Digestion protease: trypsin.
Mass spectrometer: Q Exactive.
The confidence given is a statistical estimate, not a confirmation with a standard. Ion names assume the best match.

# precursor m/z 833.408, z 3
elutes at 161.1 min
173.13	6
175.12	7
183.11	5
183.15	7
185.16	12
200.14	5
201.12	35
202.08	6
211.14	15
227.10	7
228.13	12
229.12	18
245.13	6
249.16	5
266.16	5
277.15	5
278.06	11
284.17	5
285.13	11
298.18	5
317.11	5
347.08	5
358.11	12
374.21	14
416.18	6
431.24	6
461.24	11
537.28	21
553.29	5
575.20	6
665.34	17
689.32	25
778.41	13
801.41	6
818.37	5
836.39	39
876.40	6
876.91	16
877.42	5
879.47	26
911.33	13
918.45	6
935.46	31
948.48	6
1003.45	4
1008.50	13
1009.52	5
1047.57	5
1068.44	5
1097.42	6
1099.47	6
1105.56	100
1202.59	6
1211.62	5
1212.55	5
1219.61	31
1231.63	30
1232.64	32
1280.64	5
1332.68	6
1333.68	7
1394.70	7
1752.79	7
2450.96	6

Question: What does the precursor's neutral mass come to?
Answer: It comes to 2497.202 Da, via (m/z − 1.00728) × 3.

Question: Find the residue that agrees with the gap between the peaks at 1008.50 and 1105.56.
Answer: Observed difference: 97.06. Matching residue: proline (P). Residue mass: 97.05.

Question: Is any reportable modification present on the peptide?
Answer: Yes, as follows: methylthio (MMTS) blocking on C3.

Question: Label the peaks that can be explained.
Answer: 175.12 y(1), 183.15 int(PI-28), 200.14 int(IN-28), 201.12 a(2), 211.14 int(PI), 227.10 int(PE), 228.13 int(IN), 229.12 b(2), 245.13 y(2)-17, 249.16 int(IY-28), 277.15 int(IY), 278.06 int(C[Methylthio]Q), 298.18 int(ISP), 374.21 int(PIY), 431.24 y(7)-18^2, 461.24 int(SPIY), 537.28 y(4), 553.29 y(9)^2, 575.20 b(5)-18, 665.34 y(5), 778.41 y(6), 879.47 y(7), 1003.45 b(9), 1008.50 y(8), 1105.56 y(9), 1202.59 y(10)-17, 1219.61 y(10), 1332.68 y(11), 1333.68 y(11)+i

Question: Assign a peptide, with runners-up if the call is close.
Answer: DIC[Methylthio]QSISPIYINPETLQFQSR 99%